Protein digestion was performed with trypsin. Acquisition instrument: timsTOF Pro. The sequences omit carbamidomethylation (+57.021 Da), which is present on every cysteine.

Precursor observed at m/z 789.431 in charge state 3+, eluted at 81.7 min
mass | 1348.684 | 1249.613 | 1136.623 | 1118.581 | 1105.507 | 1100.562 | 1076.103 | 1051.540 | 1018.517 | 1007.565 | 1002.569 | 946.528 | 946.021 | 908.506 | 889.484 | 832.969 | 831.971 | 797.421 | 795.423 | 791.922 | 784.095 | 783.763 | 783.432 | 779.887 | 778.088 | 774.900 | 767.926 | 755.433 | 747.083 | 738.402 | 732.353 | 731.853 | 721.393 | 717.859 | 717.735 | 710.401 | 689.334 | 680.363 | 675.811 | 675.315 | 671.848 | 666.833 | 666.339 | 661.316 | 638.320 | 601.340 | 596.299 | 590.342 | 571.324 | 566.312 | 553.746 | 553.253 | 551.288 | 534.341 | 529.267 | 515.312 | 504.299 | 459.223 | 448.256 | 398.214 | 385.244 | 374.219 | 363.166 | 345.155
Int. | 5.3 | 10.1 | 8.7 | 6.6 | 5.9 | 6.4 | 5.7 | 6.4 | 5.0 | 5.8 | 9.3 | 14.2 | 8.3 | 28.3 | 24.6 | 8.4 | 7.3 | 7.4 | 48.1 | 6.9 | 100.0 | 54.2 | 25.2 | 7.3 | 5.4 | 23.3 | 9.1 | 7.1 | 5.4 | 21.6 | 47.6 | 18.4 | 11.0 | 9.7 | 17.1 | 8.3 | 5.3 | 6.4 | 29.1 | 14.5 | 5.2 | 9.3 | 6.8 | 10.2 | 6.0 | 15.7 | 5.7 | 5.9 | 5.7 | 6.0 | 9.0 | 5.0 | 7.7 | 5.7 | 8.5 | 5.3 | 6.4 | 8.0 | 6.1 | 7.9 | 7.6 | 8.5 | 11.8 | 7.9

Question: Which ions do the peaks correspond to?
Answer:
374.219: y3 +AQR
601.340: y5 +NI
738.402: y6 +H
795.423: y7 +G
398.214: y7 2+
908.506: y8 +L
1007.565: y9 +V
504.299: y9 2+
1136.623: y10 +E
710.401: y13 2+ +AVL
767.926: y14 2+ +D
831.971: y15 2+ +K
889.484: y16 2+ +D
946.021: y17 2+ +I
1002.569: y18 2+ +L
1076.103: y19 2+ +F
717.735: y19 3+
363.166: b3 +QSF
1018.517: b9
680.363: b12 2+ +VLE
345.155: b3-H2O
459.223: b4-NH3
571.324: b5-H2O
1100.562: b10-NH3
671.848: b12-NH3 2+
721.393: b13-NH3 2+
783.432: parent-H2O 3+
783.763: parent-NH3 3+
784.095: parent-NH3 3+ 13C
946.528: y17 2+ 13C

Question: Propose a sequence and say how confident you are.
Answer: QSFLIDKDAVLEVLGHNIAQR - very high